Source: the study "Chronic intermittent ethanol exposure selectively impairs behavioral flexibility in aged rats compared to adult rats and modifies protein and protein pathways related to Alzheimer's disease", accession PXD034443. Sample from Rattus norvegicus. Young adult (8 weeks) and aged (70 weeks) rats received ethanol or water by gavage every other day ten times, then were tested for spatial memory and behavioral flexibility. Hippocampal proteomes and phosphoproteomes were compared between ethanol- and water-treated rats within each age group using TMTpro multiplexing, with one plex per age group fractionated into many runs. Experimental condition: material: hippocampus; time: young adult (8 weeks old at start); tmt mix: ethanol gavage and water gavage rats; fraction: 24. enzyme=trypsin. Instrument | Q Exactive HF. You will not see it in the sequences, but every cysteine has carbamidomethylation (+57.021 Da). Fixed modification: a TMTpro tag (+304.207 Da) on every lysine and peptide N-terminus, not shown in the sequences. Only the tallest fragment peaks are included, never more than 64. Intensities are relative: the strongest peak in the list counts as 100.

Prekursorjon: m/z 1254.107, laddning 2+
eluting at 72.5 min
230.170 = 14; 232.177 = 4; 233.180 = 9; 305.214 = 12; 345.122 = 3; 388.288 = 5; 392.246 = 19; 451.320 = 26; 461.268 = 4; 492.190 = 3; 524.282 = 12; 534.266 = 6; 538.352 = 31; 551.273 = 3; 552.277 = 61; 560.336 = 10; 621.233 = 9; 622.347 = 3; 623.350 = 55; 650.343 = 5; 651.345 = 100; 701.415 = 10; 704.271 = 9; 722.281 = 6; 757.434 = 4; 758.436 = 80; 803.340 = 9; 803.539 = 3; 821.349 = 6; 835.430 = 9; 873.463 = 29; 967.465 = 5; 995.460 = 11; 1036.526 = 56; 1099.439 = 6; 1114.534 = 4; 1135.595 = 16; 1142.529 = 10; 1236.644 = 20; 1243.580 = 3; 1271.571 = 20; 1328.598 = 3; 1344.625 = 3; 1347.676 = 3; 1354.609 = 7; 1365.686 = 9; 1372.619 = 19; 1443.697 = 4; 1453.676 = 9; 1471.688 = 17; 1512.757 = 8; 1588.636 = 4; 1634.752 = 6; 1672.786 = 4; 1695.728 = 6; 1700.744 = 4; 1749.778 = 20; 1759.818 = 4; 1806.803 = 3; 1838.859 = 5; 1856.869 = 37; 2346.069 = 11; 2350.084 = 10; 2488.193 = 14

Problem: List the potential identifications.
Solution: SCVPSCFETVYDGYSK
Estimated probability: 99%

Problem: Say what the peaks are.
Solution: 305.214 -> tag ion | 345.122 -> internal PSC | 392.246 -> b1+ | 451.320 -> y1+ | 492.190 -> internal PSCF | 524.282 -> a2+ | 534.266 -> b2-H2O+ | 538.352 -> y2+ | 552.277 -> b2+ | 621.233 -> internal PSCFE | 623.350 -> a3+ | 651.345 -> b3+ | 701.415 -> y3+ | 722.281 -> internal PSCFET | 758.436 -> y4+ | 835.430 -> b5+ | 873.463 -> y5+ | 967.465 -> a6+ | 995.460 -> b6+ | 1036.526 -> y6+ | 1114.534 -> a7+ | 1135.595 -> y7+ | 1142.529 -> b7+ | 1236.644 -> y8+ | 1243.580 -> a8+ | 1271.571 -> b8+ | 1344.625 -> a9+ | 1347.676 -> y9-H2O+ | 1354.609 -> b9-H2O+ | 1365.686 -> y9+ | 1372.619 -> b9+ | 1443.697 -> a10+ | 1453.676 -> b10-H2O+ | 1471.688 -> b10+ | 1512.757 -> y10+ | 1634.752 -> b11+ | 1672.786 -> y11+ | 1749.778 -> b12+ | 1759.818 -> y12+ | 1806.803 -> b13+ | 1838.859 -> y13-H2O+ | 1856.869 -> y13+

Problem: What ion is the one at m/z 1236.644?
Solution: m/z 1236.644, ion y8+, the last 8 residues (TVYDGYSK), charge 1+.